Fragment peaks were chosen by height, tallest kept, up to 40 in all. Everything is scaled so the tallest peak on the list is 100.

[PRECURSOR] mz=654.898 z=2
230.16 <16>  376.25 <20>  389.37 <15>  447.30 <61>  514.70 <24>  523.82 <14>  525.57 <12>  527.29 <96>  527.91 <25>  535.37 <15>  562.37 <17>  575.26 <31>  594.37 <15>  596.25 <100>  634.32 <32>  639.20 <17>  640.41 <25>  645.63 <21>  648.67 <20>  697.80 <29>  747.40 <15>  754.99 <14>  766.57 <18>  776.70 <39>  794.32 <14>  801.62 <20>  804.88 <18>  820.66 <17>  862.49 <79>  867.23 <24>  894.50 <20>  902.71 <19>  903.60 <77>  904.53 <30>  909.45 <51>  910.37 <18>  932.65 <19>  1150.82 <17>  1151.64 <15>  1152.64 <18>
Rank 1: [TMT6plex]-FSAVIDAK[TMT6plex]
How sure: 99%
Runners-up: none in contention
PTMs: a TMT 6/10/11-plex tag on the N-terminus and a TMT 6/10/11-plex tag on K8 | Chemical formula: C55[13C]8H103N11[15N]2O16 | Monoisotopic mass: 1307.7855 Da | Matched intensity: 23% | Precursor neutral mass: 1307.781 Da | Specificity: one end was not made by the enzyme
Matched peaks:
* 376.25 = y1+
* 447.30 = y2+
* 535.37 = b3+
* 562.37 = y3+
* 634.32 = b4+
* 747.40 = b5+
* 862.49 = b6+
* 932.65 = y7+

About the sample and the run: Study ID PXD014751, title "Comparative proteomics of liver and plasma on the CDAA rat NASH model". Sample origin: Rattus norvegicus. Rats were fed a choline-deficient L-amino acid-defined (CDAA) diet with cholesterol to induce NASH or a choline-supplemented (CSAA) control diet, and liver and plasma were profiled by TMT proteomics at 12 weeks to find fibrosis-predictive plasma biomarkers. Healthy and diseased animals were distributed equally across TMT plexes, and the results were integrated with liver RNA-Seq and histology. Experimental condition: strain: Han Wistar (RjHan:WI); time: 12 weeks on diet; diet: CDAA and CSAA animals mixed in one TMT plex. Proteins were subjected to digestion with trypsin. The measurements used Orbitrap Fusion Lumos as the mass spectrometer and CID for fragmentation. Fragments were measured at unit resolution, so match them within 0.5 m/z.